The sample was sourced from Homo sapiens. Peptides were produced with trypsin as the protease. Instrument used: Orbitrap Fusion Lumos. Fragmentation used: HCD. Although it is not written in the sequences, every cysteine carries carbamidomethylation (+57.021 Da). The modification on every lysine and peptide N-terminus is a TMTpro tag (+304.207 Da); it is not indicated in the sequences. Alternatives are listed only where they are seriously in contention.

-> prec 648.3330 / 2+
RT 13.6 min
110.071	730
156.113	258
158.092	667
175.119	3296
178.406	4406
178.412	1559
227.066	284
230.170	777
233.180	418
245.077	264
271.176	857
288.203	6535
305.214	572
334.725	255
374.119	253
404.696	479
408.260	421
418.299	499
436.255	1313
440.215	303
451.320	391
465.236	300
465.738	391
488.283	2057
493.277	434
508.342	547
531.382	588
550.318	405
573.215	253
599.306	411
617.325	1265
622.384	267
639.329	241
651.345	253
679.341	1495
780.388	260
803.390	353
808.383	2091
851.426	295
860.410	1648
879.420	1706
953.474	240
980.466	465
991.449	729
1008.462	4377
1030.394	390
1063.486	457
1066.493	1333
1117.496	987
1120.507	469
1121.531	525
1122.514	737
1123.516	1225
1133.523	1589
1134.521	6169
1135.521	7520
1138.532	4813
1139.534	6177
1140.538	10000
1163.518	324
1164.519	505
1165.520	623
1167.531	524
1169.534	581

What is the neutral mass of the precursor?
Evaluating 2 × (m/z − 1.00728) gives 1294.651 Da.

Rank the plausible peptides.
MGGEEAEIR
ID confidence: 99%
Runners-up: -

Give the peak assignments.
288.203 -> y2; 1008.462 -> b7; 175.119 -> y1; 808.383 -> b5; 488.283 -> y4; 879.420 -> b6; 860.410 -> y8; 679.341 -> b4; 436.255 -> b1; 617.325 -> y5; 271.176 -> y2-NH3; 158.092 -> y1-NH3; 305.214 -> cleaved tag; 980.466 -> a7; 493.277 -> b2; 408.260 -> a1; 803.390 -> y7; 851.426 -> a6; 780.388 -> a5; 651.345 -> a4; 639.329 -> p-H2O^2

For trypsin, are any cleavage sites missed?
Missed cleavages: none.